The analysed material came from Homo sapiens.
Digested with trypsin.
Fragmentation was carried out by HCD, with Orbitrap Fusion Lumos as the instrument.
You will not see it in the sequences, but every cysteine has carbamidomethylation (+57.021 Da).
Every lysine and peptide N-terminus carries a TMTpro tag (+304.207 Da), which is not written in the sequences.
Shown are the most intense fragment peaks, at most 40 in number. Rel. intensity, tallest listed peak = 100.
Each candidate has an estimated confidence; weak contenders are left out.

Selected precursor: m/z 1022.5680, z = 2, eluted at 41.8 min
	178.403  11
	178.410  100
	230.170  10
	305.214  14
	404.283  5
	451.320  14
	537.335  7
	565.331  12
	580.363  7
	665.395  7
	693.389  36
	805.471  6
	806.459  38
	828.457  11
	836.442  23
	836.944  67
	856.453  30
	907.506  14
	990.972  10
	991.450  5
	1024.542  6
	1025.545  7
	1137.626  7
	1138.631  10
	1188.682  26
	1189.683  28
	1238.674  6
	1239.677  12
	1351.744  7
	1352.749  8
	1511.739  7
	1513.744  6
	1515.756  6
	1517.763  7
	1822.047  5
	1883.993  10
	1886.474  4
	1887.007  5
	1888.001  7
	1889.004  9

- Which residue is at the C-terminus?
  K = lysine.

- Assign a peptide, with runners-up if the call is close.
  * PYQYPALTPEQ[Deamidated]K [very high]

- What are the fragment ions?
  whole tag at 305.214 | y1 at 451.320 | a2 at 537.335 | b2 at 565.331 | y2 at 580.363 | a3 at 665.395 | b3 at 693.389 | y4 at 806.459 | a4 at 828.457 | b4 at 856.453 | y5 at 907.506 | b6 at 1024.542 | b7 at 1137.626 | b7 13C at 1138.631 | y8 at 1188.682 | y8 13C at 1189.683 | b8 at 1238.674 | y9 at 1351.744 | y9 13C at 1352.749

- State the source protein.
  Fructose-bisphosphate aldolase A (ALDOA, P04075), residues 2 to 13.